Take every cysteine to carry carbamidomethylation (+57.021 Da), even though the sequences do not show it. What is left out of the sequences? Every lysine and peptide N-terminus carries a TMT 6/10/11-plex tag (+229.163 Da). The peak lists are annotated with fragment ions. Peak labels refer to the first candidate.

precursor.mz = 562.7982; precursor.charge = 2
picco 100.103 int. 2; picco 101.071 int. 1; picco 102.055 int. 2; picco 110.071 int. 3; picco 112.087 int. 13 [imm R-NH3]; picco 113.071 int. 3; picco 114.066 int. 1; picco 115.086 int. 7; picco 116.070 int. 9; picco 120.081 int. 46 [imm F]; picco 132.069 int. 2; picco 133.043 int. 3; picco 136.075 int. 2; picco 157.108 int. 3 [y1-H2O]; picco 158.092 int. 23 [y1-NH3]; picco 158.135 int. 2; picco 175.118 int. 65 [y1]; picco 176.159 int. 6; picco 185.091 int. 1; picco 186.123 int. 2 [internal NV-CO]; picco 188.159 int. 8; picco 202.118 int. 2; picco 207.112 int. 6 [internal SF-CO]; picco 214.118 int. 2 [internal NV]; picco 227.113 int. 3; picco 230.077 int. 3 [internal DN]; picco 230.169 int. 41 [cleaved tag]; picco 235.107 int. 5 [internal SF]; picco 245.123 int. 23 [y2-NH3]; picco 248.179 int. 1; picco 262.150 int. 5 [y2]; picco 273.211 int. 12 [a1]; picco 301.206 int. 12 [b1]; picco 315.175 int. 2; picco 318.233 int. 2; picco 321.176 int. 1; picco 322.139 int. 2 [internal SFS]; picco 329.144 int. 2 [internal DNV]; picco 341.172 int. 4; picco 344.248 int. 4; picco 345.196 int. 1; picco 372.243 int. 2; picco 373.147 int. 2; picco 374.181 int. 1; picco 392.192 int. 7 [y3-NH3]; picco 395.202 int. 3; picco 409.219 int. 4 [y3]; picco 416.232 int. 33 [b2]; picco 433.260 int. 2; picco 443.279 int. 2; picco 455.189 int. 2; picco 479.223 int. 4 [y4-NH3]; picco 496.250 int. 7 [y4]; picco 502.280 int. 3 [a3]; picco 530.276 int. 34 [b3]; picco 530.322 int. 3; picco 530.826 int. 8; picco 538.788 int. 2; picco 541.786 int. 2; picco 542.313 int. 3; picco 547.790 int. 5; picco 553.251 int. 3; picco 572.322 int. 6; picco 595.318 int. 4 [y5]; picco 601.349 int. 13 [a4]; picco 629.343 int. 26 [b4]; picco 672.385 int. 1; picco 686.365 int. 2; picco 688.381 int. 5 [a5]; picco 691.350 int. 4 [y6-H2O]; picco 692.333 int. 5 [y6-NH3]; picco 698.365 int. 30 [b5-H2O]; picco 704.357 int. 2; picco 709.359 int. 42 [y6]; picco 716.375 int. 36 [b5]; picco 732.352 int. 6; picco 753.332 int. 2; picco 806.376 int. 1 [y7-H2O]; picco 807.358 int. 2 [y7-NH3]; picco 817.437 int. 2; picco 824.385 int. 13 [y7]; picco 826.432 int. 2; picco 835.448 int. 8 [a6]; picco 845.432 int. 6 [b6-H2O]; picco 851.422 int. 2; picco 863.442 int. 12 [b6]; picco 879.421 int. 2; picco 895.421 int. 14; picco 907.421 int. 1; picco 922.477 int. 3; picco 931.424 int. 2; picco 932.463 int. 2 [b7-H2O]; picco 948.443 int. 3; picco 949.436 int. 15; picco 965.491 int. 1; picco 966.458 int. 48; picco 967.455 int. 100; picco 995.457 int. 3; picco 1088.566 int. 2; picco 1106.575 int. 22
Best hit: ADNVSFSR - 0.99
Modified residues: only the fixed ones
Elemental formula: C45[13C]4H78N13[15N]O16
Error: -0.6 ppm
Intensity explained: 62%
Bond coverage: 7 of 7
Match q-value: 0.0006
Precursor neutral mass: 1123.582 Da
Residues the ladder does not order: none

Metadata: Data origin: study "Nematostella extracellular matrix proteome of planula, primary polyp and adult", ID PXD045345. Source organism: Nematostella vectensis. Mesoglea decellularized with N-lauryl-sarcosinate and water washes; proteins solubilized in 1 M DTT at 90 °C, TCA precipitated, SP3 trypsin digestion, TMT10plex labelling pooled as TMT9plex, offline high pH RP fractionation, LC-MS/MS on Q Exactive. Proteins were cut into peptides with trypsin. Spectra were acquired on Q Exactive.